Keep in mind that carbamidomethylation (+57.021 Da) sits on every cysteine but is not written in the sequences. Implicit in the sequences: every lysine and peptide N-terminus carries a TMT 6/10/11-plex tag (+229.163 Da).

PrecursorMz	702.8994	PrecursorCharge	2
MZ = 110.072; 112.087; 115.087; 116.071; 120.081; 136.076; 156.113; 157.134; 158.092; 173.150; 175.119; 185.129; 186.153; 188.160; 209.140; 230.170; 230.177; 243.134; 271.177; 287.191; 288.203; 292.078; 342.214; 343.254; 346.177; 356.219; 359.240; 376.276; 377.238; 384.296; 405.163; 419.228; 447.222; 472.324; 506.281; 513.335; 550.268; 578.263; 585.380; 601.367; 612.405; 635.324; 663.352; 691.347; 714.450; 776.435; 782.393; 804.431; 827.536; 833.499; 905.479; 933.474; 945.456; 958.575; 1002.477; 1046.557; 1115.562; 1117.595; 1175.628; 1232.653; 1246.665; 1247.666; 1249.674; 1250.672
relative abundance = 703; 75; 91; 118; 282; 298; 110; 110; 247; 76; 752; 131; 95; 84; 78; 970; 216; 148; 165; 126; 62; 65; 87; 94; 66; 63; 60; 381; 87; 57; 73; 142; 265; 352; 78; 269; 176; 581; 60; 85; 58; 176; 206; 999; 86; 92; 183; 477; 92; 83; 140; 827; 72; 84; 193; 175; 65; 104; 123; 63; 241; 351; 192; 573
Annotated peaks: y1 = 175.12, y2 = 288.20, y3 = 359.24, y4 = 472.32, y5 = 601.37, y6 = 714.45, y7 = 827.54, y8 = 958.58, b1 = 287.19, b2 = 447.22, b3 = 578.26, b4 = 691.35, b5 = 804.43, b6 = 933.47, b7 = 1046.56, b8 = 1117.60, y1-NH3 = 158.09, y2-NH3 = 271.18, y3-NH3 = 342.21, a2 = 419.23, a3 = 550.27, a4 = 663.35, a5 = 776.44, a6 = 905.48, internal LA-CO = 157.13, internal LA = 185.13, internal IE = 243.13, internal CM = 292.08, internal LIE = 356.22, internal CML = 405.16, Imm-R-NH3 = 112.09, tag ion = 230.17
Ranking:
1. GCMLIELALR: firm
Chemical formula: C58[13C]4H110N15[15N]O16S2
Theoretical neutral mass: 1403.7832 Da
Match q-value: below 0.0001
From protein: Golgi phosphoprotein 3 (GOLPH3, Q9H4A6)
Species: Homo sapiens
Looks chimeric with: FEEFYGLLQHVHK/3 at m/z 702.39, with y1 = 376.28, b2 = 506.28, y2 = 513.34, y3 = 612.41, b3 = 635.32, b4 = 782.39, b5 = 945.46, b6 = 1002.48, b7 = 1115.56

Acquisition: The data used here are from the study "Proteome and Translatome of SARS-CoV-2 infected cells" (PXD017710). This sample is of Homo sapiens origin. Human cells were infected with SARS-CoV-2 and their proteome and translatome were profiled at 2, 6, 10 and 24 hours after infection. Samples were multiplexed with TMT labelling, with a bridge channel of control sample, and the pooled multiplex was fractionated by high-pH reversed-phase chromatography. The sample: run type: fraction series; material: cells; fraction: 7. Protease for the digest: trypsin. MS2 spectra: HCD, acquired on Q Exactive HF.